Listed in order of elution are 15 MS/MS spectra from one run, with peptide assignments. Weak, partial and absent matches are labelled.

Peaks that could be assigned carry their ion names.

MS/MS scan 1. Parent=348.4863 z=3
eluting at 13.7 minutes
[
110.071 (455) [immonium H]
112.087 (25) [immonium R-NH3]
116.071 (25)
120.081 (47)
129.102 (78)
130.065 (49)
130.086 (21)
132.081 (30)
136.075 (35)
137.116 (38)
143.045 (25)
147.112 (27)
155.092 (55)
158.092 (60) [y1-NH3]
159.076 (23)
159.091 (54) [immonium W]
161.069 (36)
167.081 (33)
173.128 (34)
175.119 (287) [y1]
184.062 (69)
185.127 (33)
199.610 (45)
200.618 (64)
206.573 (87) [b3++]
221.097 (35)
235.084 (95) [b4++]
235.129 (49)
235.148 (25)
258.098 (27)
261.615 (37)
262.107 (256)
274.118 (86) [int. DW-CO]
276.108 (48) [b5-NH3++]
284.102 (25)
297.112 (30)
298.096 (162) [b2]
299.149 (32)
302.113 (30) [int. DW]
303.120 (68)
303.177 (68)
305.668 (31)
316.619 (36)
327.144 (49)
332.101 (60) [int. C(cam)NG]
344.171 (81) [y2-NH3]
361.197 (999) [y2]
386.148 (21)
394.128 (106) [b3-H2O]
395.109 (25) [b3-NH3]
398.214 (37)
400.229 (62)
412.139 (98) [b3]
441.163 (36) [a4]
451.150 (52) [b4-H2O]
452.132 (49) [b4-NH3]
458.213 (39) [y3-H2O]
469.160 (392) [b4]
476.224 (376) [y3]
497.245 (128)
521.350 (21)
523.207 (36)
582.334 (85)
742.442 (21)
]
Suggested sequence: HC(cam)NGVDWR
ID confidence: 0.99
Could also be: n/a
Modified residues: carbamidomethylation on C2
Chemical formula: C43H62N16O13S
Precursor error: -3.1 ppm
Cleavages seen: 6 of 7
Precursor neutral mass: 1042.437 Da

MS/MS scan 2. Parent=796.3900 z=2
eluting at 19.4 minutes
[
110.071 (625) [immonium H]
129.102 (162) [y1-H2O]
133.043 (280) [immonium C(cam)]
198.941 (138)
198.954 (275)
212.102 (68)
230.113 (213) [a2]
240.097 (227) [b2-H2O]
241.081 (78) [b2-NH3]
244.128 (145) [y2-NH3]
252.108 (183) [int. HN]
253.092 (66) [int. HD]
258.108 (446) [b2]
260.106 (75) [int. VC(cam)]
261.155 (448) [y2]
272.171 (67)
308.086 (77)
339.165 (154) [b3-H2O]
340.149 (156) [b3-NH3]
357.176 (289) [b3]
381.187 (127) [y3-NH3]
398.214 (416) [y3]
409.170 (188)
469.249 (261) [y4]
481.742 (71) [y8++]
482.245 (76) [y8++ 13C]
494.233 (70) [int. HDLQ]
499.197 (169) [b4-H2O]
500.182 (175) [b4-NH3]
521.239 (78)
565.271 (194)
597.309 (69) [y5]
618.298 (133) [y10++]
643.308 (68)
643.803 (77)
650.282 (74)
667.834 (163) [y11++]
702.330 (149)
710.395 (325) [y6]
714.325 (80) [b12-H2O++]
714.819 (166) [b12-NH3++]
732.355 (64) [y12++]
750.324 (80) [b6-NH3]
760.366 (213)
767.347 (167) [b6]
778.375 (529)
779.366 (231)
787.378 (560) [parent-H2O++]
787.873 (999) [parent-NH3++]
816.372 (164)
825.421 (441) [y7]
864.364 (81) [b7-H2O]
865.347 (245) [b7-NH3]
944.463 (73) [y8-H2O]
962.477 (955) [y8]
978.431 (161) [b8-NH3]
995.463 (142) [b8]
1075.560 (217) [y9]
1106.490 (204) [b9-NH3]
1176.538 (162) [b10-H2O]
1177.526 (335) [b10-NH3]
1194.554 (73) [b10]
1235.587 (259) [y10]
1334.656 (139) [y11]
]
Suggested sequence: QEVC(cam)IHDLQAHNK
ID confidence: 0.90
Could also be: n/a
Modified residues: carbamidomethylation on C4
Chemical formula: C66H106N22O22S
Precursor error: +5.1 ppm
Cleavages seen: 11 of 12
Precursor neutral mass: 1590.765 Da

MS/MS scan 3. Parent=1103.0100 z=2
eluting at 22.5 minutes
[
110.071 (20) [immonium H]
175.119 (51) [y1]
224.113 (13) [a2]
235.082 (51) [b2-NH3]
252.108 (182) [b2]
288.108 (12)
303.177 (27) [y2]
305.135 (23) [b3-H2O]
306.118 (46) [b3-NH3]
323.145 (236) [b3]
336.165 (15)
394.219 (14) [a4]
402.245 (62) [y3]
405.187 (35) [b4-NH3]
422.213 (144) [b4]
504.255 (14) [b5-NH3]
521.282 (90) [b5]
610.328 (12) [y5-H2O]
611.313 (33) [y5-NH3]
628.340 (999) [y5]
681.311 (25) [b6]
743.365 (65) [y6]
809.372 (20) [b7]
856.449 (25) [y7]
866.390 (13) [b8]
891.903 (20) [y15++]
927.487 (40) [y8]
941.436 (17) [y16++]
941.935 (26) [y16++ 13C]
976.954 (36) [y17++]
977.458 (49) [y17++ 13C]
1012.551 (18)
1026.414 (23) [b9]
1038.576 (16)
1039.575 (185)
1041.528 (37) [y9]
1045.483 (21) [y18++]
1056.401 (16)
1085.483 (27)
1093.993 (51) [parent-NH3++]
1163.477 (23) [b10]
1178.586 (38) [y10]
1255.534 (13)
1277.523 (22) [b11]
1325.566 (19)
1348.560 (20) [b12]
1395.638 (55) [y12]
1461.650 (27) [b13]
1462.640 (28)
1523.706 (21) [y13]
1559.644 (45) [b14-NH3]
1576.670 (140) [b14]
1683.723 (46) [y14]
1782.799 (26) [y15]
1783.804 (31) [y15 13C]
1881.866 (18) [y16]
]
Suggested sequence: NHAVVC(cam)QGC(cam)HNAIDPEVQR via the M+1 peak
ID confidence: 0.90
Could also be: n/a
Modified residues: carbamidomethylation on C6 and carbamidomethylation on C9
Chemical formula: C89H142N32O30S2
Cleavages seen: 17 of 18
Precursor neutral mass: 2204.005 Da (M+1 peak)

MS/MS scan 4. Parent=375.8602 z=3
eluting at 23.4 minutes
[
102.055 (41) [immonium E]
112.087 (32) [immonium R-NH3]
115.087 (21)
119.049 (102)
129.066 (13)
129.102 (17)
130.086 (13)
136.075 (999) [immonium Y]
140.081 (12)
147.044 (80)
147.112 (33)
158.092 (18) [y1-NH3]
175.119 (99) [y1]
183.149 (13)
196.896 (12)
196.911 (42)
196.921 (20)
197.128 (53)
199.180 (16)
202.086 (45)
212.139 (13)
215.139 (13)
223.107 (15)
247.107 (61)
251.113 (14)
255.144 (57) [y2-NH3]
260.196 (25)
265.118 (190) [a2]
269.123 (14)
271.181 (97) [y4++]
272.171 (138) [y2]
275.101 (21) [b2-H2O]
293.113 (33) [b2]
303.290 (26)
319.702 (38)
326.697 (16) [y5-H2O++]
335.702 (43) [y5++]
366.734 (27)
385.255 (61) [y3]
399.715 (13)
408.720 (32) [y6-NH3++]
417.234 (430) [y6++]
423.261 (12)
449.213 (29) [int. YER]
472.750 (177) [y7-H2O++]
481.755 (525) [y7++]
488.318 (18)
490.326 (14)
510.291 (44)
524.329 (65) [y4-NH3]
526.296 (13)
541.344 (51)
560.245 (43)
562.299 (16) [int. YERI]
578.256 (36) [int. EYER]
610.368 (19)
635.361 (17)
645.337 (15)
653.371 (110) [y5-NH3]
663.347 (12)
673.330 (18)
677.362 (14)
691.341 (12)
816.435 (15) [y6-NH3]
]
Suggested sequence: YEYERIPR
ID confidence: 0.99
Could also be: n/a
Modified residues: none
Chemical formula: C51H76N14O15
Precursor error: -2.4 ppm
Cleavages seen: 7 of 7
Precursor neutral mass: 1124.559 Da

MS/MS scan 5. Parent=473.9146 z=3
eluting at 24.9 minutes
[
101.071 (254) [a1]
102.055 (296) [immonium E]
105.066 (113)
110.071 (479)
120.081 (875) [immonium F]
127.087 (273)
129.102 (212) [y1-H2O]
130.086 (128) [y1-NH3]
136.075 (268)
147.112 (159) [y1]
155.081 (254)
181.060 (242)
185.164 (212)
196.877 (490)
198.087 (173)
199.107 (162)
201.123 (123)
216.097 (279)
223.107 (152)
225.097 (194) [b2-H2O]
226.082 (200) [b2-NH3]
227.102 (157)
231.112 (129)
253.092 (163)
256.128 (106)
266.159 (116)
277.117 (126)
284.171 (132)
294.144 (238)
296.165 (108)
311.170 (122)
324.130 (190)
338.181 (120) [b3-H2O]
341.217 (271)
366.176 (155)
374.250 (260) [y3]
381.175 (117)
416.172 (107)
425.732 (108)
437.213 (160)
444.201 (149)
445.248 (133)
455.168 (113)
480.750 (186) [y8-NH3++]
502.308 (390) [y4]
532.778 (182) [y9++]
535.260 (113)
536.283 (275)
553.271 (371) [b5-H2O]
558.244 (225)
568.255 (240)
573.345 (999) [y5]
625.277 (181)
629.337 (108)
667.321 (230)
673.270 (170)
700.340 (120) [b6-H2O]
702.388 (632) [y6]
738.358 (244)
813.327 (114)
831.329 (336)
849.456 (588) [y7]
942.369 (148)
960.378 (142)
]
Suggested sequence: QNLSQFEAQARK
ID confidence: 0.99
Could also be: n/a
Modified residues: none
Chemical formula: C60H98N20O20
Precursor error: -3.3 ppm
Cleavages seen: 7 of 11
Precursor neutral mass: 1418.722 Da

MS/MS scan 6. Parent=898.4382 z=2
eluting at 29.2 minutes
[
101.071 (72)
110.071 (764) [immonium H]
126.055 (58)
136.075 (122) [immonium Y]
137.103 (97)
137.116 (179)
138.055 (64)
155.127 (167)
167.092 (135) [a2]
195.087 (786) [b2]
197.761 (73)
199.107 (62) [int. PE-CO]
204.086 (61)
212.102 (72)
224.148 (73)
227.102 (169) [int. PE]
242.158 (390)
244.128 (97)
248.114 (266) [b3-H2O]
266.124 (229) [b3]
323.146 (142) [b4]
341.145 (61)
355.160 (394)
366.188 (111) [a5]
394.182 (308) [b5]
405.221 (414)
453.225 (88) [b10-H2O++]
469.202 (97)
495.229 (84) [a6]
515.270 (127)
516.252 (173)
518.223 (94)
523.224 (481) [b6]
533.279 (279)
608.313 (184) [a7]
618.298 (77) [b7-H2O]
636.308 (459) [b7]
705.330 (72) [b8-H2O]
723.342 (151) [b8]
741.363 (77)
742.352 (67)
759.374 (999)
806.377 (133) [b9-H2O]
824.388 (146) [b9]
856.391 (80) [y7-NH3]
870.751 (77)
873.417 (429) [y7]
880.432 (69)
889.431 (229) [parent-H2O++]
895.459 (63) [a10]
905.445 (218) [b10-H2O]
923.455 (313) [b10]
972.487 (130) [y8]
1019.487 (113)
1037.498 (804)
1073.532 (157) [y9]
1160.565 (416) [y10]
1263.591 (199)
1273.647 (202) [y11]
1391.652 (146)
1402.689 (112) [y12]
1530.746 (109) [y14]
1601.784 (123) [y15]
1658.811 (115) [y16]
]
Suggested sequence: HGAGAEISTVHPEQ(deam)YAK
ID confidence: 0.80
Could also be: HGAGAEISTVPHEQ(deam)YAK (confidence 0.10)
The peaks leave doubt about the order of one residue pair.
Precursor neutral mass: 1794.862 Da

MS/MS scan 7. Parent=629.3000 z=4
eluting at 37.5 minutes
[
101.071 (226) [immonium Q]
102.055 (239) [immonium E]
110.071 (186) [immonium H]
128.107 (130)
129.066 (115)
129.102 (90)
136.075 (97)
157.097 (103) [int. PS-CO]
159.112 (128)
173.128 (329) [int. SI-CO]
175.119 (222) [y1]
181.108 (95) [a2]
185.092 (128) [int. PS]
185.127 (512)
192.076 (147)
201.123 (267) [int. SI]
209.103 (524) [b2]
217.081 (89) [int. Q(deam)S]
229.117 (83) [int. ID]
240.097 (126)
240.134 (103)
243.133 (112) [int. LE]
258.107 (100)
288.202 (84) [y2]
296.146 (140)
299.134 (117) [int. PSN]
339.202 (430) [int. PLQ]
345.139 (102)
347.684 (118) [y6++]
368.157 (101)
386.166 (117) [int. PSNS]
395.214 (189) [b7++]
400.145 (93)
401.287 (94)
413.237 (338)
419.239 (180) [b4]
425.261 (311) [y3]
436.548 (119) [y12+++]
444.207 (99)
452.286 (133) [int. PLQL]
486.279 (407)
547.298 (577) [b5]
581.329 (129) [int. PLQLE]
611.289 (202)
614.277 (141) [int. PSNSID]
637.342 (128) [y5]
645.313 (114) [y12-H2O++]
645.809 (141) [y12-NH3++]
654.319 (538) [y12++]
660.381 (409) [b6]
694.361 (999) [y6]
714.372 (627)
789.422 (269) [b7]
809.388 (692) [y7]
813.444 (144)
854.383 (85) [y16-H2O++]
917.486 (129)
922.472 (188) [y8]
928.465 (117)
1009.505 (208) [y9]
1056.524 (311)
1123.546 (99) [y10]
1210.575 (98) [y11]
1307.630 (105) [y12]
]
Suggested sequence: AHPLQLEQ(deam)SSDPSNSIDGPDHLR
ID confidence: 0.50
Could also be: AHPLQLEQSSDPSNSIDGPDHLR via the M+1 peak (confidence 0.50)
The extra dalton could be deamidation or an isotope peak.
Precursor neutral mass: 2513.171 Da

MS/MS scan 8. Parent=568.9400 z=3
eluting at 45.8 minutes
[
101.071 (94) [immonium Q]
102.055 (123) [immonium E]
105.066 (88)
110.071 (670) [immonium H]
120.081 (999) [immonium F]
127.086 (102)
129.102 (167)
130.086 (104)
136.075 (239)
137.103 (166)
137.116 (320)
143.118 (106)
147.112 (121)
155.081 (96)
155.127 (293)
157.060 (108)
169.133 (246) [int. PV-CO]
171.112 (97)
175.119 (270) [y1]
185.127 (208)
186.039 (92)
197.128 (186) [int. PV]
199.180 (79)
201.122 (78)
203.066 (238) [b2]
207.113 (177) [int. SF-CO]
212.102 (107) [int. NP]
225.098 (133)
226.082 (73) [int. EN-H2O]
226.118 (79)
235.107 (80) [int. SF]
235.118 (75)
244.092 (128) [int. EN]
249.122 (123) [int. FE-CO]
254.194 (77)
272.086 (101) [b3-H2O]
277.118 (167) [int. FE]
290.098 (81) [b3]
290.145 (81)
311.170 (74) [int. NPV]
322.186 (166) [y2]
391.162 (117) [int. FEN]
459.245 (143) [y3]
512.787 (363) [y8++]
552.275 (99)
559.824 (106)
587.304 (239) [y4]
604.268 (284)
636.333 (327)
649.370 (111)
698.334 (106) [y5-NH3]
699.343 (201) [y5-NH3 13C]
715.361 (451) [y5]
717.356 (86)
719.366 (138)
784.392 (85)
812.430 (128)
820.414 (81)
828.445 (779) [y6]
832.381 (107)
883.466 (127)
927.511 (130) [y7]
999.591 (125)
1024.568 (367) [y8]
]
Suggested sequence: SDSFENPVLQQHFR via the M+1 peak
ID confidence: 0.80
Could also be: SDSFEN(deam)PVLQQHFR (confidence 0.10)
The extra dalton could be deamidation or an isotope peak.
Precursor neutral mass: 1703.798 Da (M+1 peak)

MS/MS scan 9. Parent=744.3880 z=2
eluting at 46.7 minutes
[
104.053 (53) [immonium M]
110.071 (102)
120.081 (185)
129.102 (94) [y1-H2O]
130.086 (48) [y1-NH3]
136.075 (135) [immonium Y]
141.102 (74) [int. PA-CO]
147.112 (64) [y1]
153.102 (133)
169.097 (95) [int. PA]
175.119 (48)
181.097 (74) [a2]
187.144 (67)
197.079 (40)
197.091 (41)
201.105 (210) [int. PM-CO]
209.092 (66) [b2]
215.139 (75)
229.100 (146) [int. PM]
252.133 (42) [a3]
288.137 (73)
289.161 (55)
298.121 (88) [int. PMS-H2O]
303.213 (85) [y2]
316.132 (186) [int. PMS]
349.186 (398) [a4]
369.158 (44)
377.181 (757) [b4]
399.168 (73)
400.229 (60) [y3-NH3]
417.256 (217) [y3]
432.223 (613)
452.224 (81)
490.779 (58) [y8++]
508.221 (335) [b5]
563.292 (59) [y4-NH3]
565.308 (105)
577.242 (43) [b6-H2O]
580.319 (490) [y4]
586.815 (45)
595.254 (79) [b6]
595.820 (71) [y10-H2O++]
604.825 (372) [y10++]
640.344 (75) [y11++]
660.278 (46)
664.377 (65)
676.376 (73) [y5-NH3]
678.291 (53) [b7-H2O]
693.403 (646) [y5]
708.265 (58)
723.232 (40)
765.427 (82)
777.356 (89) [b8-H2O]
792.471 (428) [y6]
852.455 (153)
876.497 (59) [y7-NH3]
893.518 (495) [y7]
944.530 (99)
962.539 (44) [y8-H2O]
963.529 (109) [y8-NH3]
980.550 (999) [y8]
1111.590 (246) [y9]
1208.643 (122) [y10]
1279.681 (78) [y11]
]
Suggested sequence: (pyro)-QPAPMSTVLYNRK
ID confidence: 0.99
Could also be: n/a
Modified residues: cyclisation to pyroglutamate on the N-terminus
Chemical formula: C66H106N18O19S
Precursor error: +0.8 ppm
Cleavages seen: 11 of 12
Precursor neutral mass: 1486.761 Da

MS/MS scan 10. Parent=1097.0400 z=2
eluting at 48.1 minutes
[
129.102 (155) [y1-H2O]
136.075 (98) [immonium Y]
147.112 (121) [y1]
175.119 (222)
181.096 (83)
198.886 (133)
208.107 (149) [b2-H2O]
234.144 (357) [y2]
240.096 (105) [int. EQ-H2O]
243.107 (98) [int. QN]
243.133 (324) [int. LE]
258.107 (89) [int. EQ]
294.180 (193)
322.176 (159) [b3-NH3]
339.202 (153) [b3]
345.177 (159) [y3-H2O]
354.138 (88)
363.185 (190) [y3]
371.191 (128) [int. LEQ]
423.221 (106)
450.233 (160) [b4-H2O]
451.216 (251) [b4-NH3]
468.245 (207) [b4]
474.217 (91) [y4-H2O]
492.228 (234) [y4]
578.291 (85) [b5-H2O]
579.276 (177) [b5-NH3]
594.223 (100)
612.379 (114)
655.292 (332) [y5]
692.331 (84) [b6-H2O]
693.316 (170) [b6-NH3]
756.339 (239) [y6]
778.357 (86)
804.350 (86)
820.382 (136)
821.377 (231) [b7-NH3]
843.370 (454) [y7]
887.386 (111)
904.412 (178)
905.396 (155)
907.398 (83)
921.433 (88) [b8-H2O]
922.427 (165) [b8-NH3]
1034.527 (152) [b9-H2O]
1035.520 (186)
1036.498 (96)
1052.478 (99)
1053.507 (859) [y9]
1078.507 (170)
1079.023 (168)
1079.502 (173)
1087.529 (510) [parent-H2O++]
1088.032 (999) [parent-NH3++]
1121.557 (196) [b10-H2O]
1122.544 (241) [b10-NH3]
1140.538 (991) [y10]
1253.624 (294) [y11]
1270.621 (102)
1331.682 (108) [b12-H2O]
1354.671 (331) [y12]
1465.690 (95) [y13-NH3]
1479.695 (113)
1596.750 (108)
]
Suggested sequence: QPLEQNQTISPLSTYEESK via the M+1 peak
ID confidence: 0.90
Could also be: n/a
Modified residues: none
Chemical formula: C94H150N24O36
Cleavages seen: 13 of 18
Precursor neutral mass: 2192.065 Da (M+1 peak)

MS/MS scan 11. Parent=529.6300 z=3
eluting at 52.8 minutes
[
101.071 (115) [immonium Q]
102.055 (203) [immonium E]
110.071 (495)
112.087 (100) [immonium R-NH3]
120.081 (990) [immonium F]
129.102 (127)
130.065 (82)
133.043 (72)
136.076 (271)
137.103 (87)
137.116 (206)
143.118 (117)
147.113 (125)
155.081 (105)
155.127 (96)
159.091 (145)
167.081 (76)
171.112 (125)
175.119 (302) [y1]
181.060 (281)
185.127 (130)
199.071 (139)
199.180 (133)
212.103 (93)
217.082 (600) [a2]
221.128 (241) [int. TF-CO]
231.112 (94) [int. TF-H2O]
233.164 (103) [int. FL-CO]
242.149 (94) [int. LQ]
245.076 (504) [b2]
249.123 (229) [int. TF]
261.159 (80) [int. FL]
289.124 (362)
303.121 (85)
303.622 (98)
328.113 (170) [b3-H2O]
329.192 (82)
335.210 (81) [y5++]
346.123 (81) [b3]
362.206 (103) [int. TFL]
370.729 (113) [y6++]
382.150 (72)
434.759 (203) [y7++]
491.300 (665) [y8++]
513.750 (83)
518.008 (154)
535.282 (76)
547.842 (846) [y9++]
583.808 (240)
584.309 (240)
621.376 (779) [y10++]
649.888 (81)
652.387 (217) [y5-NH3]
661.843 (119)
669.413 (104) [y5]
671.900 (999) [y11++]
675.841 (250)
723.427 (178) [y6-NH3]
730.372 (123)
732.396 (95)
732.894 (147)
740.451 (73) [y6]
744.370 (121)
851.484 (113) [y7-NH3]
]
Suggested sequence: DETFLLQAPLQRR
ID confidence: 0.90
Could also be: n/a
Modified residues: none
Chemical formula: C70H115N21O21
Precursor error: +6.6 ppm
Cleavages seen: 8 of 12
Precursor neutral mass: 1585.868 Da

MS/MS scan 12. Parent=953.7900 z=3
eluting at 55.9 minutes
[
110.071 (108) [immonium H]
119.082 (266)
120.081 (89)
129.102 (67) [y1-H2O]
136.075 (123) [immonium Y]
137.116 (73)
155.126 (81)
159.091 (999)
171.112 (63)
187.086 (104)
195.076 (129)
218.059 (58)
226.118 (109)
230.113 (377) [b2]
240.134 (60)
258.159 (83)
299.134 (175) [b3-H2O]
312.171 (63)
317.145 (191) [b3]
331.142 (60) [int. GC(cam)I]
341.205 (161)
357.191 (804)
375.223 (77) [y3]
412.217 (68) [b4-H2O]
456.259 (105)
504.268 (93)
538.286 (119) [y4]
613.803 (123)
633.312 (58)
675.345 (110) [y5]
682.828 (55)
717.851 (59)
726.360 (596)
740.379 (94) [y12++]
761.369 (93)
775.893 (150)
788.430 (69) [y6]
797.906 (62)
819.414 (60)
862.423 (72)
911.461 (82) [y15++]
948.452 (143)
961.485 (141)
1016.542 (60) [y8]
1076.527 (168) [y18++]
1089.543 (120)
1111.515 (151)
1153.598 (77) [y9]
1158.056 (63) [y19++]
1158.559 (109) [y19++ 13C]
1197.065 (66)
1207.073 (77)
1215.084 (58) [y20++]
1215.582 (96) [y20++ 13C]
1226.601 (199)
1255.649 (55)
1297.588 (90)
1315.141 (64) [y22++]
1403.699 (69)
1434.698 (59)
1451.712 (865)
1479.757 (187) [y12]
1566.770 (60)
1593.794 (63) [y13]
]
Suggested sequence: TQSLNYGC(cam)IVENPQTHEVLHYVEK via the M+1 peak
ID confidence: 0.55
Could also be: TQSLN(deam)YGC(cam)IVENPQTHEVLHYVEK (confidence 0.30)
Precursor neutral mass: 2858.348 Da (M+1 peak)

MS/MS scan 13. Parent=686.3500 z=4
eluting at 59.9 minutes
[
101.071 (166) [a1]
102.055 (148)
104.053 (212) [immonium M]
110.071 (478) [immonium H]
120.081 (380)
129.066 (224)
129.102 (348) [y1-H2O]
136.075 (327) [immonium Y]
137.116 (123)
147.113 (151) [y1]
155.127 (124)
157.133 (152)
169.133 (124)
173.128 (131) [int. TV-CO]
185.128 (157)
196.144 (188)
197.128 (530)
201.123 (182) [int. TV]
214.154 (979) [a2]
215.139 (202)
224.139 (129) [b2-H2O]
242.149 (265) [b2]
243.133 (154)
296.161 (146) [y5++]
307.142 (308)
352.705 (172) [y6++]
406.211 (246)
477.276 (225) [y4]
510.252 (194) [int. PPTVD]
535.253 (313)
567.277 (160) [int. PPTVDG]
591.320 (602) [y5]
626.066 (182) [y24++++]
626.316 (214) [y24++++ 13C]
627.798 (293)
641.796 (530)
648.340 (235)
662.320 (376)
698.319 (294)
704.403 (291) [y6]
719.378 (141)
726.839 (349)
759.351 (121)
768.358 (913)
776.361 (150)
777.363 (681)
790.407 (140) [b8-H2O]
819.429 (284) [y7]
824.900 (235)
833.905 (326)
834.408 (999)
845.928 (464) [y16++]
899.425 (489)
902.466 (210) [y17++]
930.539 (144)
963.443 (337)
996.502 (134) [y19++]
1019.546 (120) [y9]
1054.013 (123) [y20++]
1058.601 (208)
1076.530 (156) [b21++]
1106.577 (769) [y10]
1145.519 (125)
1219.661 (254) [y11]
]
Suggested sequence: QIPPTVDGMLGGYGHISSIDINSSRK
ID confidence: 0.99
Could also be: n/a
Modified residues: none
Chemical formula: C118H192N34O39S
Precursor error: -3.6 ppm
Cleavages seen: 13 of 25
Precursor neutral mass: 2741.371 Da

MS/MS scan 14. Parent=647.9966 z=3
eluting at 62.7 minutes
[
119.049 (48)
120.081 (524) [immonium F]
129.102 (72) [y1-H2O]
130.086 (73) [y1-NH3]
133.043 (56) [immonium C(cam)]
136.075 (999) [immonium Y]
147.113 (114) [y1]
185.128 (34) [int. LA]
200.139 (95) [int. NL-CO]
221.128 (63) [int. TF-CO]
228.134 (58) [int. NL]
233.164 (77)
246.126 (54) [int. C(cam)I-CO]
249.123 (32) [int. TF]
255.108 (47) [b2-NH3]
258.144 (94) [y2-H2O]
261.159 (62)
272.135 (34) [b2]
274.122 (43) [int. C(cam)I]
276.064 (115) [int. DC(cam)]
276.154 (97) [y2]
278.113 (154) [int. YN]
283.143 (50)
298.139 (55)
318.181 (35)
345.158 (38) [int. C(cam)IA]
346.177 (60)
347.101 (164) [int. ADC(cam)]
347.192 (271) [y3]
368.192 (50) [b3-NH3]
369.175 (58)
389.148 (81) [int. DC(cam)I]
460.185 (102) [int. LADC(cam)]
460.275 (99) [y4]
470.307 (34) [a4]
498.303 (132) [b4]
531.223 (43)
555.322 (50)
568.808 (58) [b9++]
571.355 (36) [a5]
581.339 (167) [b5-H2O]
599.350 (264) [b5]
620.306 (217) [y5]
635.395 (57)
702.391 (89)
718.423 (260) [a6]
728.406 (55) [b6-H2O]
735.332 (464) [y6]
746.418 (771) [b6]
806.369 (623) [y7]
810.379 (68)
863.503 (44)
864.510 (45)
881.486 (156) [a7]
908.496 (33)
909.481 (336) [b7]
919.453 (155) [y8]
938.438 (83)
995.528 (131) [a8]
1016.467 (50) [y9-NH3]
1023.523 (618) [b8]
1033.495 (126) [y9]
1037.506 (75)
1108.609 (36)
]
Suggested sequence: DRLLTFYNLADC(cam)IAEK
ID confidence: 0.99
Could also be: n/a
Modified residues: carbamidomethylation on C12
Chemical formula: C86H136N22O27S
Precursor error: +0.7 ppm
Cleavages seen: 13 of 15
Precursor neutral mass: 1940.968 Da

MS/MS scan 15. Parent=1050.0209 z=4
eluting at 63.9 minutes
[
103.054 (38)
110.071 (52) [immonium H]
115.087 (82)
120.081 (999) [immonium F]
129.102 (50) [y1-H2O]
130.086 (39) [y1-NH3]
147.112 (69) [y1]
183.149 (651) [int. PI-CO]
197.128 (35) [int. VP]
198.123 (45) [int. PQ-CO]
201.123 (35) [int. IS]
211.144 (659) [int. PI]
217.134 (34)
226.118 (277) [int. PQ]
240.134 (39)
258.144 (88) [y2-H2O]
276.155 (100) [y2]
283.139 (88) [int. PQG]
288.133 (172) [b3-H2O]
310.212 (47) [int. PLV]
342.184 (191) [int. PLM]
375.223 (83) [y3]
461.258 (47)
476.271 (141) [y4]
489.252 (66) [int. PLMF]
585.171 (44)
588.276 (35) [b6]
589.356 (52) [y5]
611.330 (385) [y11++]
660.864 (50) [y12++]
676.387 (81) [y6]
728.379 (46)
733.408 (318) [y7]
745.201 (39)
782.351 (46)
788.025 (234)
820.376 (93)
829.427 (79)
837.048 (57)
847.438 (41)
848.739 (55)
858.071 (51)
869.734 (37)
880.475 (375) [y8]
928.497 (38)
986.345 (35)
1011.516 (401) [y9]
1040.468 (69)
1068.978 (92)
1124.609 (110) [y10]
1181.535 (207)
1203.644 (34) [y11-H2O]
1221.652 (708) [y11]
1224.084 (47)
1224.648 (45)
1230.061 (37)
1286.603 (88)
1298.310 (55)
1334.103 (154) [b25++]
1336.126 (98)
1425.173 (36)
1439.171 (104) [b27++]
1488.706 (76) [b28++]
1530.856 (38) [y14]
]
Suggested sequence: ASFPQGPIGGANRDISILQC(cam)HGDC(cam)DPLVPLMFGSLTVEK
ID confidence: 0.90
Could also be: n/a
Modified residues: carbamidomethylation on C20 and carbamidomethylation on C24
Chemical formula: C183H290N50O57S3
Precursor error: +1.2 ppm
Cleavages seen: 14 of 38
Precursor neutral mass: 4196.054 Da

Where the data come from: The specimen is from Homo sapiens. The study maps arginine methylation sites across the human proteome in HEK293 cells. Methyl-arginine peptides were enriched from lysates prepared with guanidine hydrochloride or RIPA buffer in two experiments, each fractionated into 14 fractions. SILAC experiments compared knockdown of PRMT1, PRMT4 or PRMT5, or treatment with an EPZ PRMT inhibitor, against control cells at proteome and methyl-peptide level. Sample conditions: strain: HEK293; material: cells; extract: total proteome; method: SILAC labelling; fraction: 01. Proteins were digested with trypsin. Peptide fragmentation: HCD.